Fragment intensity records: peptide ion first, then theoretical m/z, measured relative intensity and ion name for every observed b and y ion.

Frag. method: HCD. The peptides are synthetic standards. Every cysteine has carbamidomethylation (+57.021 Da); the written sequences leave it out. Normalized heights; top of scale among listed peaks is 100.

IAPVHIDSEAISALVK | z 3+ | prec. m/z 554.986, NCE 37
	147.113 100 = y1+
	517.334 85 = y5+
	185.128 80 = b2+
	246.181 73 = y2+
	641.854 40 = y12++
	1032.557 36 = y10+
	1033.531 32 = b10+
	430.302 32 = y4+
	359.265 27 = y3+
	962.494 21 = b9+
	1145.641 21 = y11+
	701.456 18 = y7+
	739.914 16 = y14++
	630.419 14 = y6+
	917.530 14 = y9+
	775.433 13 = y15++
	746.420 11 = b7+
	282.181 10 = b3+
	315.713 7 = y6++

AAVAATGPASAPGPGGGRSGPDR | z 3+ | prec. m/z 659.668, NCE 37
	718.355 100 = y16++
	746.866 84 = y17++
	797.390 75 = y18++
	555.276 64 = y12++
	175.119 59 = y1+
	832.909 55 = y19++
	242.150 46 = b3+
	868.427 32 = y20++
	634.311 27 = y14++
	143.081 27 = b2+
	313.187 26 = b4+
	669.829 19 = y15++
	590.794 18 = y13++
	1109.545 7 = y12+
	444.220 7 = y4+
	531.252 6 = y5+
	384.224 6 = b5+
	917.961 6 = y21++
	506.750 5 = y11++

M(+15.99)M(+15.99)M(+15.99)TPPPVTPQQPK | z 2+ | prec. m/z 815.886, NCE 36
	1088.610 100 = y10+
	597.336 71 = y5+
	991.557 60 = y9+
	295.078 51 = b2+
	894.504 29 = y8+
	244.166 27 = y2+
	698.383 21 = y6+
	442.113 17 = b3+
	543.161 16 = b4+
	496.282 16 = y9++
	544.809 16 = y10++
	1189.658 9 = y11+
	147.113 6 = y1+
	447.756 6 = y8++
	372.224 5 = y3+
	797.452 1 = y7+
	500.283 1 = y4+
	1336.693 1 = y12+

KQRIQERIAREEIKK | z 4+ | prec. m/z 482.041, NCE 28
	593.683 100 = b14+++
	599.687 70 = y14+++
	147.113 16 = y1+
	513.290 9 = b12+++
	557.000 9 = y13+++
	550.985 5 = b13+++
	470.276 3 = b11+++
	470.278 3 = b7++
	427.262 2 = b10+++
	130.102 2 = y3+++
	381.572 2 = y9+++
	388.292 1 = y3+
	275.208 1 = y2+
	504.967 1 = y12+++
	493.803 1 = y8++
	783.447 1 = b6+

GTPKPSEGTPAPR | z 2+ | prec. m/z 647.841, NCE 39
	911.458 100 = y9+
	598.331 13 = y6+
	814.405 12 = y8+
	440.262 7 = y4+
	1039.553 7 = y10+
	727.373 5 = y7+
	456.233 5 = y9++
	1136.606 4 = y11+
	272.172 3 = y2+
	520.280 2 = y10++
	175.119 2 = y1+
	159.076 1 = b2+
	568.807 1 = y11++
	541.309 1 = y5+

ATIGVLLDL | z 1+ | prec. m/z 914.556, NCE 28
	442.266 100 = b5+
	555.350 91 = b6+
	343.198 85 = b4+
	668.434 33 = b7+
	473.297 28 = y4+

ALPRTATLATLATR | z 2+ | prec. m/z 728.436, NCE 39
	175.119 100 = y1+
	1018.589 84 = y10+
	636.375 70 = y12++
	996.584 42 = b10+
	917.541 40 = y9+
	846.504 38 = y8+
	632.373 35 = y6+
	895.536 26 = b9+
	185.128 26 = b2+
	745.457 26 = y7+
	824.499 23 = b8+
	711.415 22 = b7+
	561.336 17 = y5+
	438.282 17 = b4+
	347.204 13 = y3+
	498.795 13 = b10++
	1180.705 12 = b12+
	276.167 12 = y2+
	1109.668 11 = b11+
	460.288 11 = y4+
	610.367 8 = b6+
	587.849 6 = y11++
	692.917 6 = y13++
	1281.753 5 = b13+
	448.272 5 = b9++
	539.330 4 = b5+
	412.753 4 = b8++

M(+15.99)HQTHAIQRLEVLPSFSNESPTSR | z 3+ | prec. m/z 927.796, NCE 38
	1208.554 100 = y11+
	285.102 64 = b2+
	547.283 57 = y5+
	1185.114 45 = y21++
	1134.590 38 = y20++
	1249.143 35 = y22++
	681.341 33 = b11++
	877.401 28 = y8+
	1066.061 28 = y19++
	175.119 27 = y1+
	413.160 25 = b3+
	460.251 25 = y4+
	1321.638 24 = y12+
	1111.501 21 = y10+
	1024.469 18 = y9+
	1030.542 15 = y18++
	974.000 13 = y17++
	1420.707 11 = y13+
	790.369 11 = y7+
	676.326 11 = y6+
	730.875 11 = b12++
	604.781 11 = y11++
	787.417 9 = b13++
	560.277 9 = b9++
	909.971 7 = y16++
	514.208 7 = b4+
	262.151 5 = y2+

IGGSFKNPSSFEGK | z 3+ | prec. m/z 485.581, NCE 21
	671.325 100 = y13++
	642.815 34 = y12++
	567.277 11 = y5+
	376.185 10 = y7++
	171.113 9 = b2+
	480.245 9 = y4+
	751.362 5 = y7+
	704.373 5 = b7+
	570.788 4 = y10++
	204.134 4 = y2+
	614.304 3 = y11++
	654.309 3 = y6+
	444.732 3 = b9++
	590.330 2 = b6+
	865.405 2 = y8+
	497.254 2 = y9++
	228.134 1 = b3+
	433.206 1 = y8++
	315.166 1 = b4+
	352.690 1 = b7++
	401.216 1 = b8++
	462.235 1 = b5+
	626.304 1 = b12++
	333.177 1 = y3+
	488.248 1 = b10++
	284.142 1 = y5++
	561.783 1 = b11++
	295.668 1 = b6++
	147.113 1 = y1+
	654.815 1 = b13++
	993.500 1 = y9+
	888.457 1 = b9+
	975.489 1 = b10+
	240.626 1 = y4++

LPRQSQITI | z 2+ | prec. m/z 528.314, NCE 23
	823.478 100 = b7+
	462.767 81 = b8++
	233.150 81 = y2+
	710.394 42 = b6+
	412.243 37 = b7++
	355.701 28 = b6++
	924.526 16 = b8+
	471.772 10 = y8++
	346.234 7 = y3+
	942.537 5 = y8+
	582.336 3 = b5+
	845.484 2 = y7+
	495.304 2 = b4+
	367.245 2 = b3+
	474.292 1 = y4+
	211.144 1 = b2+

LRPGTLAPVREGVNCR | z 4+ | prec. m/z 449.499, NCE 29
	543.777 100 = y9++
	579.296 20 = y10++
	638.398 16 = b6+
	362.854 14 = y9+++
	525.314 12 = b5+
	355.221 7 = b7++
	495.251 6 = y8++
	709.436 4 = b7+
	635.838 3 = y11++
	319.703 3 = b6++
	270.192 2 = b2+
	445.717 2 = y7++
	424.267 1 = b4+
	175.119 1 = y1+
	734.325 1 = y6+
	605.282 1 = y5+
	561.302 1 = y15+++
	263.161 1 = b5++
	386.533 1 = y10+++
	686.362 1 = y12++
	624.365 1 = b12++
	335.150 1 = y2+
	509.268 1 = y14+++
	714.872 1 = y13++
	548.261 1 = y4+
	225.100 1 = y3++

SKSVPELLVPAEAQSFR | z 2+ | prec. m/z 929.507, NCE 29
	1456.779 100 = y13+
	905.448 63 = y8+
	1004.516 19 = y9+
	402.235 18 = b4+
	1117.600 17 = y10+
	216.134 11 = b2+
	953.567 10 = b9+
	1230.684 8 = y11+
	1642.880 6 = y15+
	303.166 6 = b3+
	854.498 5 = b8+
	728.893 5 = y13++
	1359.727 4 = y12+
	608.315 4 = y5+
	741.414 3 = b7+
	1555.848 2 = y14+
	175.119 2 = y1+
	778.428 2 = y14++
	628.330 1 = b6+
	885.991 1 = y16++
	808.395 1 = y7+
	737.358 1 = y6+
	409.219 1 = y3+
	1321.736 1 = b13+
	322.187 1 = y2+

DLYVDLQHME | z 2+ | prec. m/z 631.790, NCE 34
	416.160 100 = y3+
	229.118 98 = b2+
	772.329 65 = y6+
	392.182 45 = b3+
	871.398 43 = y7+
	1034.461 21 = y8+
	657.302 18 = y5+
	544.218 13 = y4+
	148.060 13 = y1+
	491.250 12 = b4+
	279.101 11 = y2+
	517.734 2 = y8++
	606.277 1 = b5+
	984.479 1 = b8+
	436.203 1 = y7++
	719.361 1 = b6+
	847.420 1 = b7+